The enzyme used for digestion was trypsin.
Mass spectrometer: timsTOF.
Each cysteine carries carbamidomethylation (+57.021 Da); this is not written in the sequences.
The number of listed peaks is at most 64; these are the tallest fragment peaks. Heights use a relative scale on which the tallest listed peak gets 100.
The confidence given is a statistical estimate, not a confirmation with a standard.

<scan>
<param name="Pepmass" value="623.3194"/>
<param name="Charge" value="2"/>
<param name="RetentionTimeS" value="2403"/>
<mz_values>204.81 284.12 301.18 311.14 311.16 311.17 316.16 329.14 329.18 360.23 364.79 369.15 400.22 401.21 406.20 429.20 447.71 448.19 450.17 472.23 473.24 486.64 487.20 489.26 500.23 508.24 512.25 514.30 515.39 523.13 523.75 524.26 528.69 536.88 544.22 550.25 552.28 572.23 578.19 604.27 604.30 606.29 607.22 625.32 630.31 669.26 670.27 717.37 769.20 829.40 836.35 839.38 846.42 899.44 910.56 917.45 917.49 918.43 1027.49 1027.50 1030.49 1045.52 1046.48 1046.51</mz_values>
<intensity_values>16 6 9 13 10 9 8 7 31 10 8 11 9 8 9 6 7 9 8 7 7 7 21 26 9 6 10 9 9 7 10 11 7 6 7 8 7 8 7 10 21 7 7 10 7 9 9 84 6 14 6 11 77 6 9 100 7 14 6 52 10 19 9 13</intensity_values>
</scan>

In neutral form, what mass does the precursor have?
1244.624 Da, the result of (m/z minus 1.00728) times 2.

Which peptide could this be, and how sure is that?
SLQAELDEVNK
Estimated confidence: almost certain
Also possible: n/a

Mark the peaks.
ion	m/z
y8+	917.45
y6+	717.37
y7+	846.42
y9-H2O+	1027.50
b3+	329.18
y4+	489.26
internal-ELDE	487.20
y5+	604.30
y9+	1045.52
b6-NH3+	625.32
y3+	360.23
b3-H2O+	311.17
b4+	400.22
a3+	301.18
internal-QAE	329.14
y4-NH3+	472.23
y8-H2O+	899.44

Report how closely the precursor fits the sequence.
Against the calculated m/z of 623.3197, the error is -0.5 ppm.

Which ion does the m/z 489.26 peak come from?
The peak at m/z 489.26 comes from y4+, that is, the last 4 residues (EVNK), charge 1+.

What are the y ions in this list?
y3, y4, y5, y6, y7, y8 and y9.